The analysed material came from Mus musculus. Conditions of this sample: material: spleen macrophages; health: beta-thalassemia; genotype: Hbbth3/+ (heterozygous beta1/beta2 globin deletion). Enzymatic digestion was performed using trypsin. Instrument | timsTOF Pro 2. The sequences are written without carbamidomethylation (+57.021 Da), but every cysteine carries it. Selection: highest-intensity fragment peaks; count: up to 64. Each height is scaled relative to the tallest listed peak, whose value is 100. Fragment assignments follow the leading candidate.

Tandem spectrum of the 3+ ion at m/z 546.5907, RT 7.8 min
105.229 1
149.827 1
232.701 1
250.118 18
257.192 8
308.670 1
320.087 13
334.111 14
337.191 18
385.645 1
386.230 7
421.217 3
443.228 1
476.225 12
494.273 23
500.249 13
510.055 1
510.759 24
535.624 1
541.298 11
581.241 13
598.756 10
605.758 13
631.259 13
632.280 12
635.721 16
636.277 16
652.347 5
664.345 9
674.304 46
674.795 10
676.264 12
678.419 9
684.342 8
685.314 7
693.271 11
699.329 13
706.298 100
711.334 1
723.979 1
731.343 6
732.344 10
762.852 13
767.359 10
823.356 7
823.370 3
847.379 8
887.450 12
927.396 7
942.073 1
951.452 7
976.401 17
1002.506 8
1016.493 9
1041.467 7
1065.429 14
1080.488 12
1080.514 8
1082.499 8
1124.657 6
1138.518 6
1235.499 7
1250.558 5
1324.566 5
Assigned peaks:
| m/z | ion |
|---|---|
| 823.356 | y_6 |
| 951.452 | y_7 |
| 476.225 | y_7^2+ |
| 1080.488 | y_8 |
| 1324.566 | y_10 |
| 706.298 | y_11^2+ |
| 762.852 | y_12^2+ |
| 732.344 | b_12^2+ |
| 887.450 | y_7-64 |
| 1016.493 | y_8-64 |
| 674.304 | y_11-64^2+ |
Assignment: IISEDEKKDEEM(+15.99)R
ID confidence: 99%
Alternative assignments: none close
Theoretical neutral mass: 1636.7614 Da; Precursor error: -6.8 ppm; Bonds covered: 7 of 12; Protein: Serine/threonine-protein kinase 10 (Stk10, O55098); Position in protein: 546-558; Order taken from the database: E4-D5, K8-M12